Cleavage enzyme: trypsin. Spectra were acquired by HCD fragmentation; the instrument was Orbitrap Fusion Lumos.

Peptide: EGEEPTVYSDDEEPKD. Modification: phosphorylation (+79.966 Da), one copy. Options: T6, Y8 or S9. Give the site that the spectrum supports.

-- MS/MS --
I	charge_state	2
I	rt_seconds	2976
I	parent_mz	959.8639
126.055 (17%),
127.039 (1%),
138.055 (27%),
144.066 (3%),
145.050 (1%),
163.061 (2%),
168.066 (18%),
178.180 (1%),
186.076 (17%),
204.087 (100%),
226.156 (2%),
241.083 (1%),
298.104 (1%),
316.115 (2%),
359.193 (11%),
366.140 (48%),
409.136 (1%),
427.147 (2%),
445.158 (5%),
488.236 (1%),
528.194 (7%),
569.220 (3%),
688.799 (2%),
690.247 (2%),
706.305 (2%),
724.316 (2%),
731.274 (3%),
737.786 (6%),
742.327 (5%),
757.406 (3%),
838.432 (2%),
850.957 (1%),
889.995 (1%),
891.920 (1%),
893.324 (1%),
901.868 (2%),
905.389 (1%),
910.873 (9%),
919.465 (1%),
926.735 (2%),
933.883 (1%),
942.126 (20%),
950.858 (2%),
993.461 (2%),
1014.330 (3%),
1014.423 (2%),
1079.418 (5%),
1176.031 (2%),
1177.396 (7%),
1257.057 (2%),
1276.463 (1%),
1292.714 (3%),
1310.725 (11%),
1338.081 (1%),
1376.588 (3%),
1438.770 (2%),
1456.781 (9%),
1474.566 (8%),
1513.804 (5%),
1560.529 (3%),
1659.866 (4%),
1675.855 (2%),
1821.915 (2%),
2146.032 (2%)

The peptide is EGEEPTVYS(+79.97)DDEEPKD; the site is S9. Compatible with b8 at 905.389 and y8 at 1014.330: S9. Not compatible: Y8. It is S9, and not T6, that fits b7 at 742.327, y8 at 1014.330 and y9 at 1177.396.

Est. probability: 0.99
Ion assignments: 359.193: y3, 488.236: y4, 1014.330: y8, 1177.396: y9, 1276.463: y10, 1474.566: y12, 737.786: y12(2+), 316.115: b3, 445.158: b4, 742.327: b7, 905.389: b8, 1560.529: b13, 1079.418: y9-H3PO4, 1376.588: y12-H3PO4, 688.799: y12-H3PO4(2+), 298.104: b3-H2O, 427.147: b4-H2O, 724.316: b7-H2O, 910.873: precursor-H3PO4(2+), 950.858: precursor-H2O(2+)